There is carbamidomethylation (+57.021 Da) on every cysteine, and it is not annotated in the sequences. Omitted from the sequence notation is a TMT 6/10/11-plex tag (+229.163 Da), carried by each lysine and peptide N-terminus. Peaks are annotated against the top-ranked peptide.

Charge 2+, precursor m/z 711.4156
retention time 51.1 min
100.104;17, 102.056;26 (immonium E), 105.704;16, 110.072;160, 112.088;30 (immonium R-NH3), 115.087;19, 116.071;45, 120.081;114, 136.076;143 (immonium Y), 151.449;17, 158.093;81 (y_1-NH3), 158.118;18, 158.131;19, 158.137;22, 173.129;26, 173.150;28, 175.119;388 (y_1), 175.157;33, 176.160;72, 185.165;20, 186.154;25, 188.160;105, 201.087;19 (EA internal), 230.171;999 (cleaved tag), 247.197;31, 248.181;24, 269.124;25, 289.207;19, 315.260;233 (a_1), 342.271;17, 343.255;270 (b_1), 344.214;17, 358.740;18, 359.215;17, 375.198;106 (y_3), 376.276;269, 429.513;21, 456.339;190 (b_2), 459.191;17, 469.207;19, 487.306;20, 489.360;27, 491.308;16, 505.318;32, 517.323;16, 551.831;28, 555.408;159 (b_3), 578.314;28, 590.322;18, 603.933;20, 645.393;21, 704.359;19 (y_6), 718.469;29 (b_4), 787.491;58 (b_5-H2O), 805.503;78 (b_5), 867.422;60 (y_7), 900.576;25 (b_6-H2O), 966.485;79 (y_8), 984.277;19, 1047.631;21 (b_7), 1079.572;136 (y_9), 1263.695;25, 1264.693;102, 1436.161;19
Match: ILVYSLEAER (confidence 99%)
Chemical formula: C62[13C]4H109N14[15N]O19 | Error: +2.7 ppm | From protein: F-box/WD repeat-containing protein 8 (Fbxw8, Q8BIA4) | Species: Mus musculus

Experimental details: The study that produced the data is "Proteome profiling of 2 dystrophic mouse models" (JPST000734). The specimen is from Mus musculus. Conditions of this sample: strain: C57BL/6 background; material: tibialis anterior muscle; health: mixed: healthy and Duchenne muscular dystrophy models; time: 80 weeks of age; multiplexed genotypes: wild type, mdx, mdx52 (3 mice each); fraction: IEF fraction 56. Digestion: trypsin. How were the spectra acquired? On Q Exactive, using HCD.